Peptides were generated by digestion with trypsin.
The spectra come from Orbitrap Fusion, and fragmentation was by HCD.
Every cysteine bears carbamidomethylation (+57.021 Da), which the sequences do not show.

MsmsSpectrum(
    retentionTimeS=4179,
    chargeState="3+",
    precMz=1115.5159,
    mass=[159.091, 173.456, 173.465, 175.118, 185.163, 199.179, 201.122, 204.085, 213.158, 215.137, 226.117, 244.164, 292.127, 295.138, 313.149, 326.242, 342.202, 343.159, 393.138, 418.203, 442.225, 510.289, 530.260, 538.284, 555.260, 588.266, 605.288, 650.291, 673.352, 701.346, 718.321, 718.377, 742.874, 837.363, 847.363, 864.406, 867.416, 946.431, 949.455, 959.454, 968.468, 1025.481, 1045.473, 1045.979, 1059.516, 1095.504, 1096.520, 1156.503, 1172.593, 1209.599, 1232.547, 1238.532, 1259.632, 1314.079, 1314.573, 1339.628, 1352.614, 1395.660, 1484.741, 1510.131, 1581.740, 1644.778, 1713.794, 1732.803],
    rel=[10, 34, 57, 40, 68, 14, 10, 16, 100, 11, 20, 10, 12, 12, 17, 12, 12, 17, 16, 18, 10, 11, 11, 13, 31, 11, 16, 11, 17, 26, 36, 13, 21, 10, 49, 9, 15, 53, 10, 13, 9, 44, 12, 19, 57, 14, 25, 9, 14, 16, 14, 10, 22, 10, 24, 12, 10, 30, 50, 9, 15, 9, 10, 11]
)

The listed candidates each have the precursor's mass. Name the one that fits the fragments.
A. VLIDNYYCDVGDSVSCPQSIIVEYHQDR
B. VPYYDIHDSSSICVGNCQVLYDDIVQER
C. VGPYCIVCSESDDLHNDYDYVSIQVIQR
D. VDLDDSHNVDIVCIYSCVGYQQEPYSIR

Best fit: A
Counting the matched b and y ions gives 21 for A, 2 for B, 1 for C and 1 for D.

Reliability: firm
Fragment annotation: 213.158: b2; 185.163: a2; 1059.516: y8; 946.431: y7; 1484.741: y12; 847.363: y6; 175.118: y1; 718.321: y5; 555.260: y4; 701.346: b6-17; 1314.573: y22^2+ 13C; 1259.632: y10; 742.874: y12^2+; 226.117: PQ internal; 1045.979: y18^2+ 13C; 418.203: y3; 313.149: PQS internal; 343.159: IDN internal; 393.138: DNY internal; 1172.593: y9; 1232.547: y21^2+; 959.454: y16^2+; 718.377: b6; 538.284: b5-17; 1045.473: y18^2+; 326.242: b3; 295.138: PQS-18 internal; 342.202: LID internal; 530.260: y8^2+; 201.122: SI internal; 1238.532: b10-17; 1314.079: y22^2+; 1713.794: y14-18; 864.406: b7-17; 1510.131: y25^2+; 1644.778: y13